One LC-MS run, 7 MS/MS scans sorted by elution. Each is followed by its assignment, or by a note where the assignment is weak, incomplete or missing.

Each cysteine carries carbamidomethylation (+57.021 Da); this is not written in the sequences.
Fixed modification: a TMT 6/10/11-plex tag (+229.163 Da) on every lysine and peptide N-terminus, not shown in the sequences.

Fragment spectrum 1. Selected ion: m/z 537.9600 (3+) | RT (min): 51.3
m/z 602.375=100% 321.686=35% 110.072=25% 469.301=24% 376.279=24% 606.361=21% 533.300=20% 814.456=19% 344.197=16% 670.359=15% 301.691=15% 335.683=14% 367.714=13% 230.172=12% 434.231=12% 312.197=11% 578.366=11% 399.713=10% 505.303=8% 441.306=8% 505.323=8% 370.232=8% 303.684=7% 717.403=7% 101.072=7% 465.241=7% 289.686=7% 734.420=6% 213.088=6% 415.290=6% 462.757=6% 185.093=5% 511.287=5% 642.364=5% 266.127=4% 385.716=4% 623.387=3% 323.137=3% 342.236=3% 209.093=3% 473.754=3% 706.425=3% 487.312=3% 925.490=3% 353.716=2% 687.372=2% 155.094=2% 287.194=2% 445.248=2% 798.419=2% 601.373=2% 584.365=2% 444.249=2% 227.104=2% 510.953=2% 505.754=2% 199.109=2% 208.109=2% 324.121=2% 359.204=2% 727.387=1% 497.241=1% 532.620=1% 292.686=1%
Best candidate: GM(ox)VHQPDPEK
Confidence in the match: very strong
Marked peaks:
m/z 602.375=100%[y3] 321.686=35%[n/a] 110.072=25%[imm H] 469.301=24%[b3-CH4SO] 376.279=24%[y1] 606.361=21%[b4-CH4SO] 533.300=20%[b3] 814.456=19%[y5] 344.197=16%[n/a] 670.359=15%[b4] 301.691=15%[y3 2+] 335.683=14%[b4 2+] 367.714=13%[n/a] 230.172=12%[tag ion] 434.231=12%[b2] 312.197=11%[n/a] 578.366=11%[n/a] 399.713=10%[b5 2+] 505.303=8%[a3] 441.306=8%[n/a] 505.323=8%[y2] 370.232=8%[b2-CH4SO] 303.684=7%[n/a] 717.403=7%[y4] 101.072=7%[imm Q] 465.241=7%[n/a] 289.686=7%[n/a] 734.420=6%[b5-CH4SO] 213.088=6%[internal-PD] 415.290=6%[n/a] 462.757=6%[y6-H2O 2+] 185.093=5%[internal-PD-CO] 511.287=5%[n/a] 642.364=5%[a4] 266.127=4%[internal-HQ] 385.716=4%[n/a] 623.387=3%[n/a] 323.137=3%[n/a] 342.236=3%[n/a] 209.093=3%[internal-PE-H2O] 473.754=3%[n/a] 706.425=3%[n/a] 487.312=3%[y2-H2O] 925.490=3%[y6-NH3] 353.716=2%[n/a] 687.372=2%[n/a] 155.094=2%[n/a] 287.194=2%[b1] 445.248=2%[n/a] 798.419=2%[b5] 601.373=2%[n/a] 584.365=2%[y3-H2O] 444.249=2%[n/a] 227.104=2%[internal-PE] 510.953=2%[n/a] 505.754=2%[b7 2+] 199.109=2%[internal-PE-CO] 208.109=2%[n/a] 324.121=2%[n/a] 359.204=2%[y4 2+] 727.387=1%[n/a] 497.241=1%[b7-NH3 2+] 532.620=1%[n/a] 292.686=1%[y3-H2O 2+]

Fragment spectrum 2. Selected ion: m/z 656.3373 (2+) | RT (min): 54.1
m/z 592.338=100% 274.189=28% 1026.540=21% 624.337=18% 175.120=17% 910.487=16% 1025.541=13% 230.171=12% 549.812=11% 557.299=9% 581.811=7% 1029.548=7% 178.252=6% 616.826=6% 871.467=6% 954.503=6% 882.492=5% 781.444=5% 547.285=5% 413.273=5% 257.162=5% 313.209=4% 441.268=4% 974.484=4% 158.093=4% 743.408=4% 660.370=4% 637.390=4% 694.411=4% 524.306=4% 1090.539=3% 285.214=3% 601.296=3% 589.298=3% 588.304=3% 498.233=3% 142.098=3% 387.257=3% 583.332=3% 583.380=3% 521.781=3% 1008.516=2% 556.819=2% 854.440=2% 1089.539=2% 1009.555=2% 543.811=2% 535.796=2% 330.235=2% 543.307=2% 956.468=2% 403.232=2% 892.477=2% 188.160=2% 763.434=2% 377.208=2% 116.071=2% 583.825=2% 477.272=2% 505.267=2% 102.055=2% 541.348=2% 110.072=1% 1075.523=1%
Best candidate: M(ox)QM(ox)LGSEVR
Confidence in the match: very strong
Marked peaks:
m/z 592.338=100%[n/a] 274.189=28%[y2] 1026.540=21%[n/a] 624.337=18%[precursor-CH4SO 2+] 175.120=17%[y1] 910.487=16%[n/a] 1025.541=13%[n/a] 230.171=12%[tag ion] 549.812=11%[n/a] 557.299=9%[n/a] 581.811=7%[n/a] 1029.548=7%[n/a] 178.252=6%[n/a] 616.826=6%[n/a] 871.467=6%[y8-CH4SO] 954.503=6%[n/a] 882.492=5%[n/a] 781.444=5%[n/a] 547.285=5%[y5] 413.273=5%[n/a] 257.162=5%[y2-NH3] 313.209=4%[n/a] 441.268=4%[b2-CH4SO] 974.484=4%[b7-CH4SO] 158.093=4%[y1-NH3] 743.408=4%[y7-CH4SO] 660.370=4%[y6] 637.390=4%[n/a] 694.411=4%[n/a] 524.306=4%[n/a] 1090.539=3%[n/a] 285.214=3%[n/a] 601.296=3%[n/a] 589.298=3%[n/a] 588.304=3%[b3-CH4SO] 498.233=3%[n/a] 142.098=3%[n/a] 387.257=3%[n/a] 583.332=3%[n/a] 583.380=3%[n/a] 521.781=3%[n/a] 1008.516=2%[n/a] 556.819=2%[n/a] 854.440=2%[n/a] 1089.539=2%[n/a] 1009.555=2%[n/a] 543.811=2%[n/a] 535.796=2%[n/a] 330.235=2%[n/a] 543.307=2%[n/a] 956.468=2%[n/a] 403.232=2%[y3] 892.477=2%[n/a] 188.160=2%[n/a] 763.434=2%[n/a] 377.208=2%[b1] 116.071=2%[n/a] 583.825=2%[n/a] 477.272=2%[a2] 505.267=2%[b2] 102.055=2%[imm E] 541.348=2%[n/a] 110.072=1%[n/a] 1075.523=1%[n/a]

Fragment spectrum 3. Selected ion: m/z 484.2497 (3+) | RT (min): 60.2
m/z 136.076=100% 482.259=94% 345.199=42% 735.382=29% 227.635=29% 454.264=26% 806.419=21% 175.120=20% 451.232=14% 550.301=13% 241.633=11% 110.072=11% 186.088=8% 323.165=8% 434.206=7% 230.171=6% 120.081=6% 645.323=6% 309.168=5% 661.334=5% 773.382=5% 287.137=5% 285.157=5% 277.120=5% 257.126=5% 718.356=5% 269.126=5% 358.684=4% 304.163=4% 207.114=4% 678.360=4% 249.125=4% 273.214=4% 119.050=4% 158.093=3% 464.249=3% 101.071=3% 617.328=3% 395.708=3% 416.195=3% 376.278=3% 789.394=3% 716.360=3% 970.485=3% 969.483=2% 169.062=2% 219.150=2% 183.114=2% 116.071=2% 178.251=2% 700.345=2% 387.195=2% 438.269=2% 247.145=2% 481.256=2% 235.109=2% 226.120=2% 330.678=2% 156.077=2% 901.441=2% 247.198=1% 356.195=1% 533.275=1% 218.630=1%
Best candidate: DHYAGQVFER
Confidence in the match: very strong
Marked peaks:
m/z 136.076=100%[imm Y] 482.259=94%[b2] 345.199=42%[b1] 735.382=29%[y6] 227.635=29%[n/a] 454.264=26%[a2] 806.419=21%[y7] 175.120=20%[y1] 451.232=14%[y3] 550.301=13%[y4] 241.633=11%[b2 2+] 110.072=11%[imm H] 186.088=8%[internal-GQ] 323.165=8%[b3 2+] 434.206=7%[y3-NH3] 230.171=6%[tag ion] 120.081=6%[imm F] 645.323=6%[b3] 309.168=5%[n/a] 661.334=5%[y5-NH3] 773.382=5%[b5] 287.137=5%[y2-NH3] 285.157=5%[internal-GQV] 277.120=5%[internal-FE] 257.126=5%[internal-AGQ] 718.356=5%[y6-NH3] 269.126=5%[n/a] 358.684=4%[b4 2+] 304.163=4%[y2] 207.114=4%[internal-YA-CO] 678.360=4%[y5] 249.125=4%[internal-FE-CO] 273.214=4%[n/a] 119.050=4%[n/a] 158.093=3%[y1-NH3] 464.249=3%[b2-H2O] 101.071=3%[imm Q] 617.328=3%[a3] 395.708=3%[n/a] 416.195=3%[n/a] 376.278=3%[n/a] 789.394=3%[y7-NH3] 716.360=3%[b4] 970.485=3%[y8 iso1] 969.483=2%[y8] 169.062=2%[n/a] 219.150=2%[internal-VF-CO] 183.114=2%[n/a] 116.071=2%[n/a] 178.251=2%[n/a] 700.345=2%[n/a] 387.195=2%[b5 2+] 438.269=2%[n/a] 247.145=2%[internal-VF] 481.256=2%[n/a] 235.109=2%[internal-YA] 226.120=2%[y3 2+] 330.678=2%[y5-H2O 2+] 156.077=2%[n/a] 901.441=2%[b6] 247.198=1%[n/a] 356.195=1%[internal-AGQV] 533.275=1%[y4-NH3] 218.630=1%[n/a]

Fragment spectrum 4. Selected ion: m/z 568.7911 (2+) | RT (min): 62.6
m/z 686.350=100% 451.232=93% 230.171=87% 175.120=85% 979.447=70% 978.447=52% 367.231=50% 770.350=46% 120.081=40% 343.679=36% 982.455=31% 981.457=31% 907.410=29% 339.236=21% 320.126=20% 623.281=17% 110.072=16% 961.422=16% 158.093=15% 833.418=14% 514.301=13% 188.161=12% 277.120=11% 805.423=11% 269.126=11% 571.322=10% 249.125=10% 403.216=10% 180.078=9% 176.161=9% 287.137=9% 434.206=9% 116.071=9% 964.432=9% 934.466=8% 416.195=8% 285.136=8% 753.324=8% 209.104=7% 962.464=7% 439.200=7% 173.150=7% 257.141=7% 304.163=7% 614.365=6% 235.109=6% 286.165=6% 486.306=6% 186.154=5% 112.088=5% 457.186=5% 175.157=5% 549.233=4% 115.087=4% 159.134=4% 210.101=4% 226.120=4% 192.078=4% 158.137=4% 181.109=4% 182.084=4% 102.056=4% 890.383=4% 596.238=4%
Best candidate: HFGDFER
Confidence in the match: very strong
Marked peaks:
m/z 686.350=100%[b4] 451.232=93%[y3] 230.171=87%[tag ion] 175.120=85%[y1] 979.447=70%[n/a] 978.447=52%[n/a] 367.231=50%[b1] 770.350=46%[y6] 120.081=40%[imm F] 343.679=36%[b4 2+] 982.455=31%[n/a] 981.457=31%[n/a] 907.410=29%[n/a] 339.236=21%[a1] 320.126=20%[internal-FGD] 623.281=17%[y5] 110.072=16%[imm H] 961.422=16%[n/a] 158.093=15%[y1-NH3] 833.418=14%[b5] 514.301=13%[b2] 188.161=12%[n/a] 277.120=11%[internal-FE] 805.423=11%[a5] 269.126=11%[n/a] 571.322=10%[b3] 249.125=10%[internal-FE-CO] 403.216=10%[n/a] 180.078=9%[n/a] 176.161=9%[n/a] 287.137=9%[y2-NH3] 434.206=9%[y3-NH3] 116.071=9%[n/a] 964.432=9%[n/a] 934.466=8%[a6] 416.195=8%[n/a] 285.136=8%[n/a] 753.324=8%[y6-NH3] 209.104=7%[n/a] 962.464=7%[b6] 439.200=7%[n/a] 173.150=7%[n/a] 257.141=7%[n/a] 304.163=7%[y2] 614.365=6%[n/a] 235.109=6%[n/a] 286.165=6%[n/a] 486.306=6%[a2] 186.154=5%[n/a] 112.088=5%[imm R-NH3] 457.186=5%[n/a] 175.157=5%[n/a] 549.233=4%[y4-NH3] 115.087=4%[n/a] 159.134=4%[n/a] 210.101=4%[n/a] 226.120=4%[n/a] 192.078=4%[n/a] 158.137=4%[n/a] 181.109=4%[n/a] 182.084=4%[n/a] 102.056=4%[imm E] 890.383=4%[n/a] 596.238=4%[n/a]

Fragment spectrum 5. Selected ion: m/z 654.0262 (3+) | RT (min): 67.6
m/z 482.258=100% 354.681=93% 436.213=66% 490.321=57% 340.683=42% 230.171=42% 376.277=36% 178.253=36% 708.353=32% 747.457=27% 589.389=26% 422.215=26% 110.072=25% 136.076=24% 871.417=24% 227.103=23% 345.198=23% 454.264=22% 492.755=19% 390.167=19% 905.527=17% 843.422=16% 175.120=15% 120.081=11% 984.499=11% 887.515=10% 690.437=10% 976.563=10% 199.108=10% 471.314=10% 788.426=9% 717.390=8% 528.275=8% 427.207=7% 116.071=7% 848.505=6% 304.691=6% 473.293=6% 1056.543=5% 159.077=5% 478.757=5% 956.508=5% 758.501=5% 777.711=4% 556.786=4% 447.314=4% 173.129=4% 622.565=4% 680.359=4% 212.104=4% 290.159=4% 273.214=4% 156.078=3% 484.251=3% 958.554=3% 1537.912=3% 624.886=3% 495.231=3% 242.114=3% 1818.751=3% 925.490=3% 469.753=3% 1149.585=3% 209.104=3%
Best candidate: DHPEYLAGTGTVNK
Confidence in the match: very strong
Marked peaks:
m/z 482.258=100%[b2] 354.681=93%[b4 2+] 436.213=66%[b5 2+] 490.321=57%[y2] 340.683=42%[n/a] 230.171=42%[tag ion] 376.277=36%[y1] 178.253=36%[n/a] 708.353=32%[b4] 747.457=27%[y5] 589.389=26%[y3] 422.215=26%[n/a] 110.072=25%[imm H] 136.076=24%[imm Y] 871.417=24%[b5] 227.103=23%[internal-PE] 345.198=23%[b1] 454.264=22%[a2] 492.755=19%[b6 2+] 390.167=19%[internal-PEY] 905.527=17%[y7] 843.422=16%[a5] 175.120=15%[n/a] 120.081=11%[n/a] 984.499=11%[b6] 887.515=10%[y7-H2O] 690.437=10%[y4] 976.563=10%[y8] 199.108=10%[internal-PE-CO] 471.314=10%[n/a] 788.426=9%[n/a] 717.390=8%[n/a] 528.275=8%[b7 2+] 427.207=7%[b5-H2O 2+] 116.071=7%[n/a] 848.505=6%[y6] 304.691=6%[n/a] 473.293=6%[y2-NH3] 1056.543=5%[n/a] 159.077=5%[internal-GT] 478.757=5%[n/a] 956.508=5%[a6] 758.501=5%[n/a] 777.711=4%[n/a] 556.786=4%[b8 2+] 447.314=4%[n/a] 173.129=4%[n/a] 622.565=4%[n/a] 680.359=4%[a4] 212.104=4%[n/a] 290.159=4%[b3 2+] 273.214=4%[n/a] 156.078=3%[n/a] 484.251=3%[n/a] 958.554=3%[y8-H2O] 1537.912=3%[n/a] 624.886=3%[n/a] 495.231=3%[n/a] 242.114=3%[n/a] 1818.751=3%[n/a] 925.490=3%[n/a] 469.753=3%[n/a] 1149.585=3%[n/a] 209.104=3%[n/a]

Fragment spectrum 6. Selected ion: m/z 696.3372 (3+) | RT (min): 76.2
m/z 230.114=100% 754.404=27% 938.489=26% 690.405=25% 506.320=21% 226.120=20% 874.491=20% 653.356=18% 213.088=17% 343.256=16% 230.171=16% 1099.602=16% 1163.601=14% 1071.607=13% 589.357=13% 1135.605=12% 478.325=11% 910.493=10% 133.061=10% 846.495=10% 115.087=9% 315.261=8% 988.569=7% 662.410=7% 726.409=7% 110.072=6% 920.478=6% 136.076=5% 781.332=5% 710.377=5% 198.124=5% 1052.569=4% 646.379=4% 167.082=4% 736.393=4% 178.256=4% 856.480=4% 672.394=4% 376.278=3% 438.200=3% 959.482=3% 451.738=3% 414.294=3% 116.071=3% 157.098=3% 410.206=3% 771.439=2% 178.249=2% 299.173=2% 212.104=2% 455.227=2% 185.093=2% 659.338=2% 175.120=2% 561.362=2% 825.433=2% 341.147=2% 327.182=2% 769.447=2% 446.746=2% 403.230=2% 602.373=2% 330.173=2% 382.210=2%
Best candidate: HYEVSNYALPGYECR
Confidence in the match: very weak
Marked peaks:
m/z 230.114=100%[n/a] 754.404=27%[n/a] 938.489=26%[n/a] 690.405=25%[n/a] 506.320=21%[n/a] 226.120=20%[n/a] 874.491=20%[n/a] 653.356=18%[n/a] 213.088=17%[n/a] 343.256=16%[n/a] 230.171=16%[tag ion] 1099.602=16%[n/a] 1163.601=14%[n/a] 1071.607=13%[n/a] 589.357=13%[n/a] 1135.605=12%[n/a] 478.325=11%[n/a] 910.493=10%[n/a] 133.061=10%[n/a] 846.495=10%[n/a] 115.087=9%[n/a] 315.261=8%[n/a] 988.569=7%[n/a] 662.410=7%[n/a] 726.409=7%[n/a] 110.072=6%[imm H] 920.478=6%[n/a] 136.076=5%[imm Y] 781.332=5%[y6] 710.377=5%[n/a] 198.124=5%[n/a] 1052.569=4%[n/a] 646.379=4%[n/a] 167.082=4%[n/a] 736.393=4%[n/a] 178.256=4%[n/a] 856.480=4%[n/a] 672.394=4%[n/a] 376.278=3%[n/a] 438.200=3%[n/a] 959.482=3%[b6] 451.738=3%[n/a] 414.294=3%[n/a] 116.071=3%[n/a] 157.098=3%[n/a] 410.206=3%[n/a] 771.439=2%[n/a] 178.249=2%[n/a] 299.173=2%[n/a] 212.104=2%[n/a] 455.227=2%[n/a] 185.093=2%[n/a] 659.338=2%[b3] 175.120=2%[y1] 561.362=2%[n/a] 825.433=2%[n/a] 341.147=2%[n/a] 327.182=2%[n/a] 769.447=2%[n/a] 446.746=2%[n/a] 403.230=2%[n/a] 602.373=2%[n/a] 330.173=2%[b3 2+] 382.210=2%[n/a]

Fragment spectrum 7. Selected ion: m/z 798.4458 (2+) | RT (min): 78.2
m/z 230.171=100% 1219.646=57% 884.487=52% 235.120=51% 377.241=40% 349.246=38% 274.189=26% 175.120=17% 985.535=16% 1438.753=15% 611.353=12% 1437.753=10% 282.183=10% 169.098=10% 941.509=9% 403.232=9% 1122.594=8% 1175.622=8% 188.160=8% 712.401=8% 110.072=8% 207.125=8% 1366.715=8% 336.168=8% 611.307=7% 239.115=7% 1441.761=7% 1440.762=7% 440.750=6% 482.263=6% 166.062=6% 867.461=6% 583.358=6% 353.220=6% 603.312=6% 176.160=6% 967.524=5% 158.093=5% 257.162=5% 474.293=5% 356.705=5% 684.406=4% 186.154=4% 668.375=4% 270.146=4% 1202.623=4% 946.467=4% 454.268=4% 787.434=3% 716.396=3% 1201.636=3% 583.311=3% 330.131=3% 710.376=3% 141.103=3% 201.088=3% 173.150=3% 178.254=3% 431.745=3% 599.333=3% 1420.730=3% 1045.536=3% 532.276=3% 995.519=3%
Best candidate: FPHTPALAEEVR
Confidence in the match: very strong
Marked peaks:
m/z 230.171=100%[tag ion] 1219.646=57%[y11] 884.487=52%[y8] 235.120=51%[internal-PH] 377.241=40%[b1] 349.246=38%[a1] 274.189=26%[y2] 175.120=17%[y1] 985.535=16%[y9] 1438.753=15%[n/a] 611.353=12%[b3] 1437.753=10%[n/a] 282.183=10%[internal-PAL] 169.098=10%[internal-PA] 941.509=9%[n/a] 403.232=9%[y3] 1122.594=8%[y10] 1175.622=8%[n/a] 188.160=8%[n/a] 712.401=8%[b4] 110.072=8%[imm H] 207.125=8%[internal-PH-CO] 1366.715=8%[n/a] 336.168=8%[internal-PHT] 611.307=7%[internal-PALAEE] 239.115=7%[internal-HT] 1441.761=7%[n/a] 1440.762=7%[n/a] 440.750=6%[b6 2+] 482.263=6%[internal-PALAE] 166.062=6%[n/a] 867.461=6%[y8-NH3] 583.358=6%[a3] 353.220=6%[internal-PALA] 603.312=6%[y5] 176.160=6%[n/a] 967.524=5%[y9-H2O] 158.093=5%[y1-NH3] 257.162=5%[y2-NH3] 474.293=5%[b2] 356.705=5%[n/a] 684.406=4%[a4] 186.154=4%[n/a] 668.375=4%[n/a] 270.146=4%[internal-TPA] 1202.623=4%[y11-NH3] 946.467=4%[n/a] 454.268=4%[n/a] 787.434=3%[y7] 716.396=3%[y6] 1201.636=3%[y11-H2O] 583.311=3%[n/a] 330.131=3%[internal-AEE] 710.376=3%[n/a] 141.103=3%[internal-PA-CO] 201.088=3%[internal-AE] 173.150=3%[n/a] 178.254=3%[n/a] 431.745=3%[b6-H2O 2+] 599.333=3%[n/a] 1420.730=3%[n/a] 1045.536=3%[n/a] 532.276=3%[y4] 995.519=3%[n/a]

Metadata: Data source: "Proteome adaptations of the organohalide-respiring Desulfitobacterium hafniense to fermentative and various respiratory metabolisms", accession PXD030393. The sample material stems from Desulfitobacterium hafniense DCB-2. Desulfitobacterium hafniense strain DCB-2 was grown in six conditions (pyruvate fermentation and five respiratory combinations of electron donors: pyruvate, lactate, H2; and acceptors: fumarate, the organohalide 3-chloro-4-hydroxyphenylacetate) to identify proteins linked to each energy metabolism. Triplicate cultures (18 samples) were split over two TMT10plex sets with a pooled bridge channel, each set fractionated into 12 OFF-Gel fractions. Experimental condition: strain: DCB-2; material: cells; extract: OFF-Gel peptide fraction; fraction: 05. The protein sample was treated with trypsin for digestion. Fragmentation by HCD; spectra measured on Orbitrap Fusion Lumos.